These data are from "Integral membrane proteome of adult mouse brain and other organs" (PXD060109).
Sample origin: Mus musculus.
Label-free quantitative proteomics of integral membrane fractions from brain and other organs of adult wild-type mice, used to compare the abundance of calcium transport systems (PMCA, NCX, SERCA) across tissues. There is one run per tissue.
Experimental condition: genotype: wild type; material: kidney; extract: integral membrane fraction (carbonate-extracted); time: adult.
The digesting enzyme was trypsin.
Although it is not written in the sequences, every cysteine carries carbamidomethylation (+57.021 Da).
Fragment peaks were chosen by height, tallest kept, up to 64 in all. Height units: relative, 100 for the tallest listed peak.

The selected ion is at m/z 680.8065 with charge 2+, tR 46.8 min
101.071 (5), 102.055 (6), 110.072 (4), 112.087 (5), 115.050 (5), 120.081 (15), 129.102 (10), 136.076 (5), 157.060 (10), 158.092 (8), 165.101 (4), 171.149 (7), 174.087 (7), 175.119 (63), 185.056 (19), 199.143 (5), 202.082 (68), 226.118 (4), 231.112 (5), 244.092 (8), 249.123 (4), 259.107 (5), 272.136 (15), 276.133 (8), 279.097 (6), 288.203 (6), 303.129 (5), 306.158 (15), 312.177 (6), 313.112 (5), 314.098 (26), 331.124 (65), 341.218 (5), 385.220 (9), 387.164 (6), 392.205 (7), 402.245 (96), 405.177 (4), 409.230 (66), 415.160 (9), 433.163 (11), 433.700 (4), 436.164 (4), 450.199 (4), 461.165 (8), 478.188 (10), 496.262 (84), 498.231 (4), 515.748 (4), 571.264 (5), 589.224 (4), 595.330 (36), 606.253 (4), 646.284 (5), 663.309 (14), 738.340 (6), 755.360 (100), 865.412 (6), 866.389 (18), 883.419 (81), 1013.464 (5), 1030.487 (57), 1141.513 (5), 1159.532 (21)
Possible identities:
1) SNEFQCVSPHR	firm
Formula: C56H85N19O19S | Species: Mus musculus | Observed mass: 1359.598 Da
Explained peaks: y1 = 175.119; y2 = 312.177; y3 = 409.230; y4 = 496.262; y5 = 595.330; y6 = 755.360; y7 = 883.419; y8 = 1030.487; y8++ = 515.748; y9 = 1159.532; b2 = 202.082; b3 = 331.124; b4 = 478.188; b5 = 606.253; y1-NH3 = 158.092; y3-NH3 = 392.205; y6-NH3 = 738.340; y7-H2O = 865.412; y7-NH3 = 866.389; y7-NH3++ = 433.700; y8-NH3 = 1013.464; y9-H2O = 1141.513; y9-H2O++ = 571.264; b2-NH3 = 185.056; b3-H2O = 313.112; b3-NH3 = 314.098; b4-NH3 = 461.165; b5-NH3 = 589.224; a2 = 174.087; a3 = 303.129; a4 = 450.199; internal NE = 244.092; internal FQ = 276.133; internal EFQ-H2O = 387.164; internal EFQ = 405.177; internal FQC = 436.164; immonium Q = 101.071; immonium E = 102.055; immonium H = 110.072; immonium R-NH3 = 112.087; immonium F = 120.081